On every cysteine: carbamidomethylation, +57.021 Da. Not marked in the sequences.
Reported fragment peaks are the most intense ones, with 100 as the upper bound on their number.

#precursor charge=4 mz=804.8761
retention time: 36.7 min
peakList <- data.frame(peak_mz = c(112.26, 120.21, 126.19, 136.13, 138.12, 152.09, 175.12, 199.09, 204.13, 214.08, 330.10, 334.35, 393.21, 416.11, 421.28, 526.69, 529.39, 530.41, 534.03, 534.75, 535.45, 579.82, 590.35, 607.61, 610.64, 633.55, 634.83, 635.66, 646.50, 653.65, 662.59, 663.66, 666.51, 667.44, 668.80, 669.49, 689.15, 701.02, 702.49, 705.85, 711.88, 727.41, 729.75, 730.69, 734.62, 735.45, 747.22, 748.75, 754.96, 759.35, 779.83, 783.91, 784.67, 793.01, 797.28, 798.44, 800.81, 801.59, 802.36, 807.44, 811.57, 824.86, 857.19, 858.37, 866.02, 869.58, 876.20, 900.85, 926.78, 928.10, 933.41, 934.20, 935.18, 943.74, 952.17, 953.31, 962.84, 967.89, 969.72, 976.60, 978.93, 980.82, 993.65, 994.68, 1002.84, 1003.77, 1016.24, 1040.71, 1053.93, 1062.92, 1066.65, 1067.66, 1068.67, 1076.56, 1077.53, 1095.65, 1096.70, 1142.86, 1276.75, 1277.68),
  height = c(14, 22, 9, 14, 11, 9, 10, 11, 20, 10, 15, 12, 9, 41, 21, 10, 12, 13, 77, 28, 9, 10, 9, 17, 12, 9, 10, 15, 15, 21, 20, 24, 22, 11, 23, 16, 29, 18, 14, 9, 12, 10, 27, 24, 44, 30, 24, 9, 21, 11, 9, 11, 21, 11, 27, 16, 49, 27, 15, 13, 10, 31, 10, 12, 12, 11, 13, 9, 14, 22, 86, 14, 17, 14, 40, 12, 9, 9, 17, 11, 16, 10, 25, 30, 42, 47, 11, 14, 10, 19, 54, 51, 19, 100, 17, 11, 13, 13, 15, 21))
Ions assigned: y1 +R (175.12), y4 +AVA (416.11), y5 +I (529.39), y7 +MH (797.28), y10 +PTA (1066.65), y10^2 (534.03), b7 (747.22), b10^2 +HCN (579.82), b18^2 (1002.84), y18^2 or b17^2 (952.17), y7 iso1 (798.44)
Interpretation: SPVHPNDHCNRGQSSNDTFPTAMHIAVAR
Chance of being right: 0.99
PTMs: only the fixed ones | Formula: C133H206N46O44S2 | Precursor mass error: +0.5 ppm | Matched intensity: 18% | Cleavages seen: 8 of 28 | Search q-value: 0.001 | From protein: Fumarate hydratase class II (fumC, A0AAX3W8Y6) | Organism: Methylorubrum extorquens

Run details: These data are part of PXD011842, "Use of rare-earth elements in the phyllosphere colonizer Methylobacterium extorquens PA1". The sample under study is from Methylorubrum extorquens PA1. Sample conditions: strain: PA1; material: bacterial cells. Protein cleavage by trypsin. Data were collected with HCD fragmentation on Orbitrap Fusion. Low-resolution MS/MS; allow 0.5 m/z on fragment masses.